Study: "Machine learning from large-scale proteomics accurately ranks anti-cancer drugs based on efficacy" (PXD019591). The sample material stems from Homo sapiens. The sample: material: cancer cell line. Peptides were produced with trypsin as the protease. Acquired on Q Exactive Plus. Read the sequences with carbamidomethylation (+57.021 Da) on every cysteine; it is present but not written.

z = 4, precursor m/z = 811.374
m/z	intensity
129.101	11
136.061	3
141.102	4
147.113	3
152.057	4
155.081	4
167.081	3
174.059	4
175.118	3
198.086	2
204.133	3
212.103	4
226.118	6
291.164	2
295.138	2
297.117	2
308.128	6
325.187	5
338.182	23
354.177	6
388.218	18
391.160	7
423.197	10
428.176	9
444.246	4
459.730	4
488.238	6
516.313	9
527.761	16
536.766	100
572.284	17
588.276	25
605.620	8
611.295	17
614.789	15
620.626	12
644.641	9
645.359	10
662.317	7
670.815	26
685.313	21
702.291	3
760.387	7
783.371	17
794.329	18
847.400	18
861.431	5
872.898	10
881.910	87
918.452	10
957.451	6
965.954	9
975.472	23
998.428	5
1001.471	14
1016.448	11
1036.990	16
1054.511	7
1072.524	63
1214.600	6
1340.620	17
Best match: [Acetyl]-MEEGGRDKAPVQPQQS[Phospho]PAAAPGGTDEKPSGK
Estimated confidence: 99%
Close rivals: nothing close
Modifications: acetylation on the N-terminus and phosphorylation on S16
Monoisotopic mass: 3241.4711 Da
Explained intensity: 72%
Protein's organism: Homo sapiens
Peak assignments: 129.101 y(1)-H2O, 147.113 y(1), 155.081 int(PG), 174.059 b(1), 204.133 y(2), 212.103 int(PGG), 226.118 int(QP), 291.164 y(3), 325.187 int(PVQ), 354.177 int(QPQ), 388.218 y(4), 428.176 int(PGGTD), 459.730 y(9)^2, 488.238 y(10)^2, 516.313 y(5), 527.761 y(11)-H2O^2, 536.766 y(11)^2, 572.284 y(12)^2, 645.359 y(6), 670.815 b(12)^2, 702.291 b(6), 760.387 y(7), 783.371 b(14)^2, 847.400 b(15)^2, 861.431 y(8), 881.910 b(16)-H3PO4^2, 918.452 y(9), 965.954 b(18)-H3PO4^2, 975.472 y(10), 998.428 b(9)-H2O, 1001.471 b(19)-H3PO4^2, 1016.448 b(9), 1036.990 b(20)-H3PO4^2, 1054.511 y(11)-H2O, 1072.524 y(11), 1214.600 y(13), 1340.620 b(12)